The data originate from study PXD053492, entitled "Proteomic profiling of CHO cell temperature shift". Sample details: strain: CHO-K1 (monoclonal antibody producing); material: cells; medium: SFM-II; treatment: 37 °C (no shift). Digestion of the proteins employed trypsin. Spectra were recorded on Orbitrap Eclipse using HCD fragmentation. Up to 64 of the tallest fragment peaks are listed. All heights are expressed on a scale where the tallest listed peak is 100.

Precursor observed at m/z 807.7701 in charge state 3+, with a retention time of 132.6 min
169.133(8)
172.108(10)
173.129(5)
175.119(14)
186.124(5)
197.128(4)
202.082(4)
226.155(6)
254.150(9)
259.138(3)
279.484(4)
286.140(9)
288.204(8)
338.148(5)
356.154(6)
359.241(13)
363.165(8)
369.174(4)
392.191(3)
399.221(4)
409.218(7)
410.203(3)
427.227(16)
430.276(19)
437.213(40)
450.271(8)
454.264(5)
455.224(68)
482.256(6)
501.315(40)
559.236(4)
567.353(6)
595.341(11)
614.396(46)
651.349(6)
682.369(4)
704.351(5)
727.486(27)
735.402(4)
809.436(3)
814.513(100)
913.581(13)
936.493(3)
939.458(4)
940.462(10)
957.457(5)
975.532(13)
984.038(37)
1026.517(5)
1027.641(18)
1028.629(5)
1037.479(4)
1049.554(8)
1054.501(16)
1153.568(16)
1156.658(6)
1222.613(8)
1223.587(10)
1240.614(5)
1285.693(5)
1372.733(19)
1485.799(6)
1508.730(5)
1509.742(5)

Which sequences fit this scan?
GGSPGVPVN(+0.98)GLISEENVSLLAAALR 95%

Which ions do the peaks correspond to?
[(169.133, "int. VP-CO"), (175.119, "y1"), (197.128, "int. VP"), (202.082, "b3"), (254.150, "int. PGV"), (286.140, "int. N(+0.98)GL"), (288.204, "y2"), (338.148, "b5-H2O"), (356.154, "b5"), (359.241, "y3"), (369.174, "int. PVN(+0.98)G"), (399.221, "int. N(+0.98)GLI"), (427.227, "a6"), (430.276, "y4"), (437.213, "b6-H2O"), (450.271, "int. PGVPV"), (455.224, "b6"), (482.256, "int. PVN(+0.98)GL"), (501.315, "y5"), (595.341, "int. PVN(+0.98)GLI"), (614.396, "y6"), (651.349, "b8"), (727.486, "y7"), (814.513, "y8"), (913.581, "y9"), (936.493, "b11"), (975.532, "y19-NH3^2"), (984.038, "y19^2"), (1027.641, "y10"), (1049.554, "b12"), (1156.658, "y11"), (1285.693, "y12"), (1372.733, "y13"), (1485.799, "y14"), (1508.730, "b16"), (1509.742, "b16 iso1")]

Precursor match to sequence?
Compared with the calculated m/z (807.7710), the error amounts to -1.1 ppm.

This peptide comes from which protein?
Monofunctional C1-tetrahydrofolate synthase, mitochondrial (Mthfd1l, G3GU10), residues 299 to 323.

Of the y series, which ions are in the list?
y1, y2, y3, y4, y5, y6, y7, y8, y9, y10, y11, y12, y13, y14 and y19.